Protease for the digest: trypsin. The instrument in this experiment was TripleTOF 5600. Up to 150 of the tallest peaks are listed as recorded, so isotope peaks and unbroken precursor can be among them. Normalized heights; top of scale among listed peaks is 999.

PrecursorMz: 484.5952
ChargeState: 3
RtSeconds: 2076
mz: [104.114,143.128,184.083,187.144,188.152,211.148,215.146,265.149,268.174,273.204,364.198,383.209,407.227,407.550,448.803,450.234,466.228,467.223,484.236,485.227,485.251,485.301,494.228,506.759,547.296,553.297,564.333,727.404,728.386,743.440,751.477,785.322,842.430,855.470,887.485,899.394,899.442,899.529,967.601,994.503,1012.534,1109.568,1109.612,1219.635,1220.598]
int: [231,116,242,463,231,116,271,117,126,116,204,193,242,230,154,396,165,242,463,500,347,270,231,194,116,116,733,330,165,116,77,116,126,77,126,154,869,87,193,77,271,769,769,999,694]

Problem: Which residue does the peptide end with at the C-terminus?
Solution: Arginine [R].

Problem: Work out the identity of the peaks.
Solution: 564.333: y5 | 727.404: y6 | 364.198: y6^2+ | 842.430: y7 | 899.442: y8 | 450.234: y8^2+ | 1012.534: y9 | 506.759: y9^2+ | 1109.568: y10 | 215.146: b2 | 547.296: y5-NH3 | 994.503: y9-H2O | 1219.635: y11-H2O | 1220.598: y11-NH3 | 187.144: a2 | 211.148: int(PL) | 268.174: int(PLG)

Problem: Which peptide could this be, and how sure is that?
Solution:
* TLQPLGDYGFGKR (very high, 99%)

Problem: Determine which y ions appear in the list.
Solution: y5, y6, y7, y8, y9 and y10.

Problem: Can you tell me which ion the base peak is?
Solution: The ion y11-H2O gives the peak at m/z 1219.635; it corresponds to the last 11 residues (QPLGDYGFGKR), charge 1+ after loss of water.

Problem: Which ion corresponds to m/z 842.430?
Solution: What appears at m/z 842.430 is y7, namely the last 7 residues (DYGFGKR), charge 1+.